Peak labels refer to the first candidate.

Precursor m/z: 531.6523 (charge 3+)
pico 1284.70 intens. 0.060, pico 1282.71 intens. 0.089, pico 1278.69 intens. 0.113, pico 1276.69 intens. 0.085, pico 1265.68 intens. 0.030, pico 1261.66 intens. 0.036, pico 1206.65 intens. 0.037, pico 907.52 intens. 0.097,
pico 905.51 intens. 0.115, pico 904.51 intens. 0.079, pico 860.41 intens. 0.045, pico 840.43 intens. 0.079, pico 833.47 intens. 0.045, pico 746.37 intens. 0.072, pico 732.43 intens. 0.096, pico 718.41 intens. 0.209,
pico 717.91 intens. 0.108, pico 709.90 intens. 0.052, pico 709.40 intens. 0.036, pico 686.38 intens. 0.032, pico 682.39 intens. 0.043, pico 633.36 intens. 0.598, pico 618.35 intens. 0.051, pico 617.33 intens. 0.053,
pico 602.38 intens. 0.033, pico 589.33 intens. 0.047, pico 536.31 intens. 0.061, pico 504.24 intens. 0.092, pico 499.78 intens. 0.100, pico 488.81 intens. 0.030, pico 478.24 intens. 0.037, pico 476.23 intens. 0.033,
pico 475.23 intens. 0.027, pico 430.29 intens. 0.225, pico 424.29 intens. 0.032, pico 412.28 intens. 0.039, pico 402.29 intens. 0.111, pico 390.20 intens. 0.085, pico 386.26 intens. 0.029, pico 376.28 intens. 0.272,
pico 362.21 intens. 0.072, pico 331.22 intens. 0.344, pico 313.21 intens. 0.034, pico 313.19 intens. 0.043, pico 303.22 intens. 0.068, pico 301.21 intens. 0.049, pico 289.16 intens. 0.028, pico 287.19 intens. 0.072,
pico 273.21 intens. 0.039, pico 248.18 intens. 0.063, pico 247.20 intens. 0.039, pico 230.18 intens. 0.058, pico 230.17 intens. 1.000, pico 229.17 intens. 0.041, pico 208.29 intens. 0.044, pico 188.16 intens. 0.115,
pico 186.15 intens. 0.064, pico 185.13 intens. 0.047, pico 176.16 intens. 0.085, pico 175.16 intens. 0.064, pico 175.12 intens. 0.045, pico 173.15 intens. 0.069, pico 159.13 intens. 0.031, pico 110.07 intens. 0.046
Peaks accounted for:
376.28: y1 +K[TMT6plex]
424.29: y3++ +NK[TMT6plex]
488.81: y4++ +E
602.38: y6++ +NL
390.20: b1 +[TMT6plex]-C[Carbamidomethyl]
504.24: b2 +N
617.33: b3 +L
746.37: b4 +E
860.41: b5 +N
362.21: a1
589.33: a3
230.17: whole tag
Putative peptide: [TMT6plex]-C[Carbamidomethyl]NLENK[TMT6plex]K[TMT6plex]
Match probability: 90%
Precursor error: +1.6 ppm | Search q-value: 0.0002 | Measured neutral mass: 1591.935 Da | Order not shown by the fragments: none

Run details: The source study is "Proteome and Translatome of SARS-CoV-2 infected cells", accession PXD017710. Source organism: Homo sapiens. Experimental condition: run type: fraction series; material: cells; fraction: 5. Cleavage enzyme: trypsin. Instrument and fragmentation method: Q Exactive HF, HCD.